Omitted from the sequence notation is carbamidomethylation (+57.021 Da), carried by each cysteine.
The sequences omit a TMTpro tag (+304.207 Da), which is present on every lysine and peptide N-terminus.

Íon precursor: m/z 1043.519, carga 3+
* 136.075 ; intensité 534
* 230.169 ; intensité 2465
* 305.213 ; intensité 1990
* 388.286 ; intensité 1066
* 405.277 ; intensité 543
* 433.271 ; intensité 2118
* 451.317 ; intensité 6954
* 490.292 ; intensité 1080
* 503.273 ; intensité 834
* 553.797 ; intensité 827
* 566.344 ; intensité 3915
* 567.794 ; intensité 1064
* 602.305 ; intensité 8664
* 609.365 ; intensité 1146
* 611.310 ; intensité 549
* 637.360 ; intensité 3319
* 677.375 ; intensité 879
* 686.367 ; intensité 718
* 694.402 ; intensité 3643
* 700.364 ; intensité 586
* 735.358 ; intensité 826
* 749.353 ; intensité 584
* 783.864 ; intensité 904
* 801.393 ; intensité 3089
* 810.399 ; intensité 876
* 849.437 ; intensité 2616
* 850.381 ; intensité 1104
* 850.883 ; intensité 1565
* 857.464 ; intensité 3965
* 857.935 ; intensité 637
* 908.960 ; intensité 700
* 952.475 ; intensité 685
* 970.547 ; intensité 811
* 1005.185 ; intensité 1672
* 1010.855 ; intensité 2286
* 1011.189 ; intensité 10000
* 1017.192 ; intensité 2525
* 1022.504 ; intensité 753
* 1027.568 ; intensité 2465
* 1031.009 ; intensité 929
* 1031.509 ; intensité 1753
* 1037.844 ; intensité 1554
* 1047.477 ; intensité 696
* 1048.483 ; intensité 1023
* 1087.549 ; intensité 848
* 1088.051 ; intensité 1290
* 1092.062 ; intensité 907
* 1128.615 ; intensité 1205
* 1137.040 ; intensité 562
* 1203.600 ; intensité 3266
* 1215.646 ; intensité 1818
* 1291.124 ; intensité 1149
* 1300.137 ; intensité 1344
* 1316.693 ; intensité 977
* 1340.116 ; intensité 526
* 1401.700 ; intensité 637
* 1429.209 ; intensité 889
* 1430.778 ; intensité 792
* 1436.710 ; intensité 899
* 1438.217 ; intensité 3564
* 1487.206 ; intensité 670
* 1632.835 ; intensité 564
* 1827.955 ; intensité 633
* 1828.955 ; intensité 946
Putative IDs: {"QGFPDRES[Phospho]PVSDLTSTGLYQDK": "near certain"}
Modified residues: phosphorylation on S8
Chemical formula: C121[13C]14H213N30[15N]4O48P
Monoisotopic mass: 3127.5360 Da
Bonds covered: 18 of 21
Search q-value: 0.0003
Precursor neutral mass: 3127.535 Da
Annotation: 451.32 y1, 566.34 y2, 694.40 y3, 857.46 y4, 970.55 y5, 1027.57 y6, 1128.62 y7, 1215.65 y8, 1316.69 y9, 1827.96 y14, 433.27 b1, 490.29 b2, 637.36 b3, 849.44 b5, 503.27 b6 2+, 567.79 b7 2+, 749.35 b10 2+, 850.38 b12 2+, 677.38 y3-NH3, 1340.12 y21-NH3 2+, 1203.60 b8-H3PO4, 602.31 b8-H3PO4 2+, 700.36 b10-H3PO4 2+, 783.86 b11-H2O 2+, 801.39 b12-H3PO4 2+, 857.94 b13-H3PO4 2+, 1031.01 b17-H3PO4 2+, 1087.55 b18-H3PO4 2+, 405.28 a1, 609.37 a3, 1010.86 parent-H3PO4 3+, 1037.84 parent-NH3 3+, 136.08 immonium Y, 305.21 cleaved tag, 850.88 b12 2+ isotope, 1031.51 b17-H3PO4 2+ isotope, 1088.05 b18-H3PO4 2+ isotope, 1828.96 y14 isotope

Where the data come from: The protease here was trypsin. These are HCD spectra.